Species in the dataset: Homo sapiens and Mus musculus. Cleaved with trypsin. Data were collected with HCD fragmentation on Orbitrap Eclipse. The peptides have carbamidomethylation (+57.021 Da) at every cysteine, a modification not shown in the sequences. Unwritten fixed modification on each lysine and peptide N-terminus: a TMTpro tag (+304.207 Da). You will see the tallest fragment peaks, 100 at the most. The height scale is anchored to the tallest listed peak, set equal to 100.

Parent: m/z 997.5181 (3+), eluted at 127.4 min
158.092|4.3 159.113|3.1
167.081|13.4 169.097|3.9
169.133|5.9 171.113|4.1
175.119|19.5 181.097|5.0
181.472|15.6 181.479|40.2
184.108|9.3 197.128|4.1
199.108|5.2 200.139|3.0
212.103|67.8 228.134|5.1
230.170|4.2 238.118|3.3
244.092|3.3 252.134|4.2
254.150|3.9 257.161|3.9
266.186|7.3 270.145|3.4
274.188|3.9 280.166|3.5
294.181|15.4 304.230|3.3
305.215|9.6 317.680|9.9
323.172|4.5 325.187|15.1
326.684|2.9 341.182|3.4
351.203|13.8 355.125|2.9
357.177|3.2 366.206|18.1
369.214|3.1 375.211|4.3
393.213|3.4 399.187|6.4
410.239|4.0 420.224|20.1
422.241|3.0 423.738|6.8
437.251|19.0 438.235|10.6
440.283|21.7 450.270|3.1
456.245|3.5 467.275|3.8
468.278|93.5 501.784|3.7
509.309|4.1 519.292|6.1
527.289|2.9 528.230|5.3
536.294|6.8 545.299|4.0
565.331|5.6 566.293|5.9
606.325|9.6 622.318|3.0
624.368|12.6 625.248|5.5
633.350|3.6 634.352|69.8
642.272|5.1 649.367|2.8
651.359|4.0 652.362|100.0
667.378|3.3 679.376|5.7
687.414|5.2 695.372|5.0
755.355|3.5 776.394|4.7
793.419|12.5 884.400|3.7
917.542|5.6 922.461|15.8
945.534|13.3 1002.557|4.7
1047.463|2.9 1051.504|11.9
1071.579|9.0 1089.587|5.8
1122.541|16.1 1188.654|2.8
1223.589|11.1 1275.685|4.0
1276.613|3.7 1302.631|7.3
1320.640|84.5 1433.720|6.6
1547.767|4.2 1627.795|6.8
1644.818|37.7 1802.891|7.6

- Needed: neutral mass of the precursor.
  2989.532 Da = 3 × (m/z − 1.00728).

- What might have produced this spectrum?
  * YPSPPVGSVSAPNLPTAEENLEYVR	secure

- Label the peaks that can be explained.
  y1 175.119, y2 274.188, y3 437.251, y4 566.293, y5 679.376, y6 793.419, y7 922.461, y8 1051.504, y9 1122.541, y10 1223.589, y11 1320.640, y12 1433.720, y13 1547.767, y14 1644.818, y16 1802.891, b1 468.278, b2 565.331, b3 652.362, b6 945.534, b7 1002.557, b8 1089.587, b9 1188.654, b10 1275.685, y1-NH3 158.092, y2-NH3 257.161, y3-NH3 420.224, y6-NH3 776.394, y11-H2O 1302.631, y14-NH3 1627.795, b3-H2O 634.352, b8-H2O 1071.579, a1 440.283, a3 624.368, a6 917.542, internal AP 169.097, internal PV-CO 169.133, internal PT-CO 171.113, internal PT-H2O 181.097, internal PN-CO 184.108, internal PV 197.128, internal PT 199.108, internal NL-CO 200.139, internal PN 212.103, internal NL 228.134, internal EN 244.092, internal PTA-H2O 252.134, internal PVG 254.150, internal PTA 270.145, internal PPV 294.181, internal PNL 325.187, internal PVGS 341.182, internal PPVG 351.203, internal ENL 357.177, internal PTAE 399.187, internal PNLP 422.241, internal PPVGS 438.235, internal PTAEE 528.230, internal PTAEEN 642.272, whole tag 305.215